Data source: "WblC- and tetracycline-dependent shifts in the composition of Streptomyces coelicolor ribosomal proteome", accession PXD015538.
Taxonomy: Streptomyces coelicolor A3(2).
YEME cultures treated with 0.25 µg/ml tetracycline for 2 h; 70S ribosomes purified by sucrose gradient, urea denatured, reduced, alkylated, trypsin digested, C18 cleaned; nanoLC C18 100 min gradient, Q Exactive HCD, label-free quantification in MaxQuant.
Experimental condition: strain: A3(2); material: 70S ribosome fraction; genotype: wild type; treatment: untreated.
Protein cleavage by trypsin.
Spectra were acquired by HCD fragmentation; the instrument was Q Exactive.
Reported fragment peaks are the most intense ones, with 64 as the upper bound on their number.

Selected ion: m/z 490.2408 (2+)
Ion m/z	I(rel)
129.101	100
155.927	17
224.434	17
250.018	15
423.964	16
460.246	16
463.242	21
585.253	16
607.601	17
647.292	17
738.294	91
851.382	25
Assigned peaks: 738.294 = y5, 851.382 = y6, 463.242 = y3
Top hit: KIC(+57.02)DKC(+57.02)R
Estimated confidence: almost certain, 99%
Other candidates: n/a
Modifications: carbamidomethylation on C3 and carbamidomethylation on C6; Elemental formula: C38H70N14O12S2; Monoisotopic mass: 978.4739 Da; Precursor error: -7.0 ppm; Explained intensity: 37%; Backbone bonds with an ion: 3 of 6; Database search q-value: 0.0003; Protein match: Large ribosomal subunit protein bL36A (rpmJ1, P66301); Position in protein: 9-15; Protein's organism: Streptomyces coelicolor; Measured neutral mass: 978.467 Da; Residues whose order the peaks leave open: C3-D4, K5-R7